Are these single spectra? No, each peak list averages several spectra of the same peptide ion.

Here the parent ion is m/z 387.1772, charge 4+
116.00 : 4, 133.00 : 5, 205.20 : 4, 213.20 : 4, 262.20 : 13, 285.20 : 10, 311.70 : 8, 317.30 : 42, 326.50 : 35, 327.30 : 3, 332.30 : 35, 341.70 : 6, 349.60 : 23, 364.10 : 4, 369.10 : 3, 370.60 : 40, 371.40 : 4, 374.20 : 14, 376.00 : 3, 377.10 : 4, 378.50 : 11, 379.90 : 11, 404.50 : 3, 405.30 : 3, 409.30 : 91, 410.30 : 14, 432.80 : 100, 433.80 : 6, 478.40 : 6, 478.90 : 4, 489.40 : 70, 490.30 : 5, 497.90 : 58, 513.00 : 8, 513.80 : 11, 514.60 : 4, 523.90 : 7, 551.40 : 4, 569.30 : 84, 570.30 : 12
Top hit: MHHIGC[+57.0215]QLC[+57.0215]FSR (99%)
Modified residues: carbamidomethylation on C6 and carbamidomethylation on C9; Molecular formula: C64H100N22O17S3; Theoretical neutral mass: 1544.6799 Da; Cleavages seen: 4 of 11; From protein: Vitellogenin-2 (VTG2, P02845); Organism: Gallus gallus; Residues whose order the peaks leave open: M1-Q7, S11-R12
Assignments:
262.20  y2
409.30  y3
205.20  y3^2
569.30  y4
285.20  y4^2
432.80  b7^2
489.40  b8^2
379.90  b9^3
410.30  y3 M+1
570.30  y4 M+1

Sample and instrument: The origin of the sample is Gallus gallus. Fragmentation | CID. Fragments were measured at unit resolution, so match them within 0.5 m/z.